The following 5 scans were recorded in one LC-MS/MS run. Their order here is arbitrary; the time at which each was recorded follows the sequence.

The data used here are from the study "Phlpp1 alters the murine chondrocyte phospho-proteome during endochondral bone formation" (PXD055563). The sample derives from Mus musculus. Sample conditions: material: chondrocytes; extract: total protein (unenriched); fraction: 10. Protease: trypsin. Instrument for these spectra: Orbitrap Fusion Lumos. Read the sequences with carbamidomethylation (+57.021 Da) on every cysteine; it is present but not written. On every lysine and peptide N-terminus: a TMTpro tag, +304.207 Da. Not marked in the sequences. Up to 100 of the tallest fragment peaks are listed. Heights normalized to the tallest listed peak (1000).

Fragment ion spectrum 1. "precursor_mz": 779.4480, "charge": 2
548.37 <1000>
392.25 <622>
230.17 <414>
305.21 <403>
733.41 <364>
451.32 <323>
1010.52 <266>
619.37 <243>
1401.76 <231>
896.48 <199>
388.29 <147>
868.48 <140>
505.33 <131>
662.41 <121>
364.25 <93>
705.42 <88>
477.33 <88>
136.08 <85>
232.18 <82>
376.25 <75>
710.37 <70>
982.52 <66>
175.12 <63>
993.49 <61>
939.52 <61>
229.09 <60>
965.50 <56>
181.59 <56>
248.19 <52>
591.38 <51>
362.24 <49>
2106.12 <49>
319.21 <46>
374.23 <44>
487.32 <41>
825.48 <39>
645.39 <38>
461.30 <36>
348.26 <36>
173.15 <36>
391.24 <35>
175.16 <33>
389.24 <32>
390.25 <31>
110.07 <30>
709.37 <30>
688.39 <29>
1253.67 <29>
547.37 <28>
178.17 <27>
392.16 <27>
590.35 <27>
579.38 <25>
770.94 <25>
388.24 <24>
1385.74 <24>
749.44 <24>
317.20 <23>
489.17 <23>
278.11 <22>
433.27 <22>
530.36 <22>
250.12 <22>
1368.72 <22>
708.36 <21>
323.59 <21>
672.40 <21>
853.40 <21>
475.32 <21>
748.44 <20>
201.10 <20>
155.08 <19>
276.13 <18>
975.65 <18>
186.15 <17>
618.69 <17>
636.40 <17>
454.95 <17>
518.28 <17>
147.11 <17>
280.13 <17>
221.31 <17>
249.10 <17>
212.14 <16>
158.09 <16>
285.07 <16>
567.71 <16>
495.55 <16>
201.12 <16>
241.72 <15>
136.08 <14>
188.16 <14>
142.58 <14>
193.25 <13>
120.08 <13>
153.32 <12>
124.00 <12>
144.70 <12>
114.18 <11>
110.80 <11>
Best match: SINNYNPK - 0.99
Assignments: y(2) = 548.37 | b(1) = 392.25 | tag ion = 305.21 | b(4) = 733.41 | y(1) = 451.32 | b(6) = 1010.52 | b(3) = 619.37 | b(5) = 896.48 | a(5) = 868.48 | b(2) = 505.33 | y(3) = 662.41 | a(1) = 364.25 | a(4) = 705.42 | a(2) = 477.33 | Y immonium = 136.08 | a(6) = 982.52 | b(6)-NH3 = 993.49 | y(5) = 939.52 | internal NN = 229.09 | a(3) = 591.38 | b(2)-H2O = 487.32 | y(4) = 825.48 | y(3)-NH3 = 645.39 | internal NNY = 392.16 | precursor-NH3²⁺ = 770.94 | internal NY = 278.11 | y(2)-H2O = 530.36 | internal NY-CO = 250.12 | internal NN-CO = 201.10
RT (min): 55.7

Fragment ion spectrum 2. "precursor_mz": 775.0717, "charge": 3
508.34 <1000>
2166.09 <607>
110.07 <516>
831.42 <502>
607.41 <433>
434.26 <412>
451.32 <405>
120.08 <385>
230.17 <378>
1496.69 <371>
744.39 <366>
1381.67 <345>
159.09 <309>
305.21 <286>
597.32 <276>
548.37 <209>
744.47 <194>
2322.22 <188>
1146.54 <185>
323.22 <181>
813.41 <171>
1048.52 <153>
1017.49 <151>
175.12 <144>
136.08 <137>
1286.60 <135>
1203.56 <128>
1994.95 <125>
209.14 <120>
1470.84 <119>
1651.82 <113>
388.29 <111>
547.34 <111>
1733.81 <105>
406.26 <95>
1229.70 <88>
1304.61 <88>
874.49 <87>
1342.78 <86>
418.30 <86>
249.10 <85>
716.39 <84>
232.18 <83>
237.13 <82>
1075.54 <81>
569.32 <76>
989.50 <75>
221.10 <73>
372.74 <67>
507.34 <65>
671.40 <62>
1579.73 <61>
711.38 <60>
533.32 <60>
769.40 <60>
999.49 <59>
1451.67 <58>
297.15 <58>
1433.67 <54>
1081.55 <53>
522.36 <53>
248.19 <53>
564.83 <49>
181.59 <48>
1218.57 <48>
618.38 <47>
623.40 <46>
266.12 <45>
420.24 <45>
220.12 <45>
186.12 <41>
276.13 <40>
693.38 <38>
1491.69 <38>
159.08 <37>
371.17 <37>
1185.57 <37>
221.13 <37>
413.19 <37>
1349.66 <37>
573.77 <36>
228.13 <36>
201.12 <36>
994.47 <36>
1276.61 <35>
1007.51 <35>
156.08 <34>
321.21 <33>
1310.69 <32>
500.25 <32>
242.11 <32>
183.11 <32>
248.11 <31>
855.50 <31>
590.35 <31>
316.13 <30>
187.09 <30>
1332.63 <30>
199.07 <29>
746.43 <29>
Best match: EYFSWEGTFQHVGK - 0.99
Assignments: y(2) = 508.34 | H immonium = 110.07 | b(4) = 831.42 | y(3) = 607.41 | b(1) = 434.26 | y(1) = 451.32 | F immonium = 120.08 | b(3) = 744.39 | W immonium = 159.09 | tag ion = 305.21 | b(2) = 597.32 | y(4) = 744.47 | b(6) = 1146.54 | b(4)-H2O = 813.41 | b(5) = 1017.49 | Y immonium = 136.08 | b(8)-H2O = 1286.60 | b(7) = 1203.56 | internal HV-CO = 209.14 | a(1) = 406.26 | b(8) = 1304.61 | a(3) = 716.39 | internal HV = 237.13 | a(2) = 569.32 | a(5) = 989.50 | y(4)²⁺ = 372.74 | b(10) = 1579.73 | b(5)-H2O = 999.49 | b(9) = 1451.67 | b(9)-H2O = 1433.67 | internal QH = 266.12 | internal FQ = 276.13 | internal GT = 159.08 | internal FQH = 413.19 | a(8) = 1276.61 | y(5)-NH3 = 855.50 | internal WE = 316.13
RT (min): 95.3

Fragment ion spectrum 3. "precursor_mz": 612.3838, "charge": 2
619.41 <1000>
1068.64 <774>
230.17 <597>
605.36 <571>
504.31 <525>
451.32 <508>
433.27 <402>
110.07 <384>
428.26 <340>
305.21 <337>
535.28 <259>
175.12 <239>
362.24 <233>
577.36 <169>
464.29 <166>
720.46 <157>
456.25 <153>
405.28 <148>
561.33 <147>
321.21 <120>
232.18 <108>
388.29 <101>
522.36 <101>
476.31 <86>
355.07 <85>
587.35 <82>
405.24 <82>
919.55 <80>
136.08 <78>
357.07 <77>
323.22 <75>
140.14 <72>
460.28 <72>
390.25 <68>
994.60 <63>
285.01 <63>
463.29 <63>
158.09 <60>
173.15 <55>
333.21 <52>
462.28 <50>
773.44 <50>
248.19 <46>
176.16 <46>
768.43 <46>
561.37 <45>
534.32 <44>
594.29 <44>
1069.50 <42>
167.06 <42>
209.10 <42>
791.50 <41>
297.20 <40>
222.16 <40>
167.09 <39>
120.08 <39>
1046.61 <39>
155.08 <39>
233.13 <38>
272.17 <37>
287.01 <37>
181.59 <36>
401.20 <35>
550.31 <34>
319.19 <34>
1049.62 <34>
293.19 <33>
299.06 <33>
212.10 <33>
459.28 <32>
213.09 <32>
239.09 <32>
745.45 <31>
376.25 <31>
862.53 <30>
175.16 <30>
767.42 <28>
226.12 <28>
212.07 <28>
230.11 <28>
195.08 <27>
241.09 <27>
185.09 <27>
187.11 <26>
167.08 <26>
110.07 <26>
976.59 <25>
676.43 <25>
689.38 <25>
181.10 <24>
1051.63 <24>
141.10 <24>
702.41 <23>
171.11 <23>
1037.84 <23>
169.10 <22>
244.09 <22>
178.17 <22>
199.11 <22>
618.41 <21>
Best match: GAATPAK - 0.99
Assignments: y(3) = 619.41 | b(4) = 605.36 | b(3) = 504.31 | y(1) = 451.32 | b(2) = 433.27 | tag ion = 305.21 | b(1) = 362.24 | a(4) = 577.36 | y(4) = 720.46 | a(2) = 405.28 | y(2) = 522.36 | a(3) = 476.31 | b(4)-H2O = 587.35 | b(6) = 773.44 | y(5) = 791.50 | a(6) = 745.45 | y(6) = 862.53 | b(5) = 702.41
RT (min): 38.8

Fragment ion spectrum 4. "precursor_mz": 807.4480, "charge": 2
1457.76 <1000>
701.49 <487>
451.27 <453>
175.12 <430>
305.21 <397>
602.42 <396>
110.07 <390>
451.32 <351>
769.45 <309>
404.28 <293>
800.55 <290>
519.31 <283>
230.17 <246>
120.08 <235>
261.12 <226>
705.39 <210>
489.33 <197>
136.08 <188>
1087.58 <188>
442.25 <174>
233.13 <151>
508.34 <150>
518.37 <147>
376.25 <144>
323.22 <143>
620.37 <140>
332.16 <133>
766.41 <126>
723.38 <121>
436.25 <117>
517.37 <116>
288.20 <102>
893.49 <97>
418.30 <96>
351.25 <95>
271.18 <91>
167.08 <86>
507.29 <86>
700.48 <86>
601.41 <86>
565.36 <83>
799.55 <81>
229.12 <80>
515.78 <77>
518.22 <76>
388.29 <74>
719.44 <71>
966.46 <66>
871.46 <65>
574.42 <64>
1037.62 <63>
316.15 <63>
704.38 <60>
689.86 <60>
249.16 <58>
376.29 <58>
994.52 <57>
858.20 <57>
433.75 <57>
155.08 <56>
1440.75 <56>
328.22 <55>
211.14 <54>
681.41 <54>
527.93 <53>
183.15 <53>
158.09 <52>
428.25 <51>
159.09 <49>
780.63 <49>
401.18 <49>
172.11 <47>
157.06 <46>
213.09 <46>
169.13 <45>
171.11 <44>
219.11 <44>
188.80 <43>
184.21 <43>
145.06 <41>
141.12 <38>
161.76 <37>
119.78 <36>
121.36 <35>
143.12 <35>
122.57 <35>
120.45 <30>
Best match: MALVESLDYLR - 0.99
Assignments: y(3) = 451.27 | y(1) = 175.12 | tag ion = 305.21 | Y immonium = 136.08 | b(3) = 620.37 | y(6) = 766.41 | b(1) = 436.25 | y(2) = 288.20 | y(2)-NH3 = 271.18 | b(2) = 507.29 | b(4) = 719.44 | y(8) = 994.52 | y(1)-NH3 = 158.09
Probably co-isolated: ALIVVPYAEGVIPDETK, charge 3, m/z 808.14; its peaks: y(1) = 451.32 | b(2) = 489.33 | b(3) = 602.42 | y(3) = 681.41 | b(4) = 701.49 | b(5) = 800.55 | y(5) = 893.49
RT (min): 112.7

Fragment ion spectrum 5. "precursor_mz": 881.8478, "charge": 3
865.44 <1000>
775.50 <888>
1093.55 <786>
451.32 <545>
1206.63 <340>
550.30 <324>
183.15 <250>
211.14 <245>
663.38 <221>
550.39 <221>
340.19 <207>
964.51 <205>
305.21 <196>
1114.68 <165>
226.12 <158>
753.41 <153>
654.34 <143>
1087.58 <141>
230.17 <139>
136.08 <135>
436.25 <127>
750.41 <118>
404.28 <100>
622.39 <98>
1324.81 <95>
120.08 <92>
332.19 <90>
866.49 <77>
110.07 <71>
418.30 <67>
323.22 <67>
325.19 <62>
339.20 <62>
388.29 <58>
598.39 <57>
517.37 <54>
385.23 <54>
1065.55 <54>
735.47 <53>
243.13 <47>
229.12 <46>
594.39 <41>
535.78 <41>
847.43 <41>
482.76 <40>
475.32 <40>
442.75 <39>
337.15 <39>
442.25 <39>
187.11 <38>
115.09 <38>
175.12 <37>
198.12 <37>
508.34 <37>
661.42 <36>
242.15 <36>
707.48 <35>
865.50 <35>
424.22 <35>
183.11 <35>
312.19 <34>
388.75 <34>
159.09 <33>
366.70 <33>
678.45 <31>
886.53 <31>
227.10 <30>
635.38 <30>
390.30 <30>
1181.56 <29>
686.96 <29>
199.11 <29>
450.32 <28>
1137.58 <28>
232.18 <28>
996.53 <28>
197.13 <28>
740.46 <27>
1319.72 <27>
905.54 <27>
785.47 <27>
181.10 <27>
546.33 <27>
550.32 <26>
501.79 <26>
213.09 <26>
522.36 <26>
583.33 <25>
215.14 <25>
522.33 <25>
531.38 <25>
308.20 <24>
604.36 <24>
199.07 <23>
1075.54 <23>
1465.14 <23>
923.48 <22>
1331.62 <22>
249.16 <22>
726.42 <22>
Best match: MNLSDVELIPLPLEPQVK - 0.99
Assignments: b(5) = 865.44 | y(4) = 775.50 | b(7) = 1093.55 | y(1) = 451.32 | b(8) = 1206.63 | b(2) = 550.30 | internal IP-CO = 183.15 | internal IP = 211.14 | b(3) = 663.38 | y(2) = 550.39 | internal PLE = 340.19 | b(6) = 964.51 | tag ion = 305.21 | y(7) = 1114.68 | internal PQ = 226.12 | b(1) = 436.25 | b(4) = 750.41 | y(9) = 1324.81 | internal PQV = 325.19 | a(7) = 1065.55 | internal EL = 243.13 | internal VE = 229.12 | b(5)-H2O = 847.43 | internal PQ-CO = 198.12 | y(3)-NH3 = 661.42 | y(3) = 678.45 | y(5)-H2O = 886.53 | internal EP = 227.10 | a(3) = 635.38 | internal EP-CO = 199.11 | b(9) = 1319.72 | internal PLPLE = 550.32 | internal EL-CO = 215.14 | internal PLP = 308.20 | b(7)-H2O = 1075.54
RT (min): 125.9